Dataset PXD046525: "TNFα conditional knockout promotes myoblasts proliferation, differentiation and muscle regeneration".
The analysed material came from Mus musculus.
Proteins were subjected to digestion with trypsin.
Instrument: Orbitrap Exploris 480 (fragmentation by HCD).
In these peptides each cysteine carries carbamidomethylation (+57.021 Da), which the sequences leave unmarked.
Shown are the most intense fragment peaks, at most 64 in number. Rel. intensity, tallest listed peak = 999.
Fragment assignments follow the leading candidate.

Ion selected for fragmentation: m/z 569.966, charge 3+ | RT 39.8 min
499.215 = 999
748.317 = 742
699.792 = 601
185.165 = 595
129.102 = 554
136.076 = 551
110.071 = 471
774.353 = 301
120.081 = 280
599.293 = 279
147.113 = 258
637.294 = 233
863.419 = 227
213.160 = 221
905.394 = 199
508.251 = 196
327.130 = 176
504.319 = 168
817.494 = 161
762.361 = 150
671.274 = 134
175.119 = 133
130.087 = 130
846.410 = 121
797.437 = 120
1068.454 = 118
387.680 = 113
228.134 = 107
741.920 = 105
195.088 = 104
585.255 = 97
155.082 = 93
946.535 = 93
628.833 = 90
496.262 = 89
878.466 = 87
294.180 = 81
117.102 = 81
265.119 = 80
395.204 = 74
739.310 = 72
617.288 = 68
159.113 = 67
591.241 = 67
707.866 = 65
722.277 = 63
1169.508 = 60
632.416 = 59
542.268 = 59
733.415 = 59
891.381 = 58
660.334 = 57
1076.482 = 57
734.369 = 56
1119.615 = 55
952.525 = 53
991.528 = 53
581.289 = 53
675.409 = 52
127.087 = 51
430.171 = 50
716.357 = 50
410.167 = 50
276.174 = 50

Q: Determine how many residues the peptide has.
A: 15 amino acid residues.

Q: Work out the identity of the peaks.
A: 147.113: y1, 294.180: y2, 504.319: y4, 632.416: y5, 817.494: y7, 946.535: y8, 195.088: b2, 395.204: b4, 542.268: b5, 599.293: b6, 762.361: b7, 1076.482: b10, 707.866: b13²⁺, 129.102: y1-H2O, 130.087: y1-NH3, 581.289: b6-H2O, 110.071: imm H, 120.081: imm F, 136.076: imm Y

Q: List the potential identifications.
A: HGVTFGYEGQKPLFK (near certain)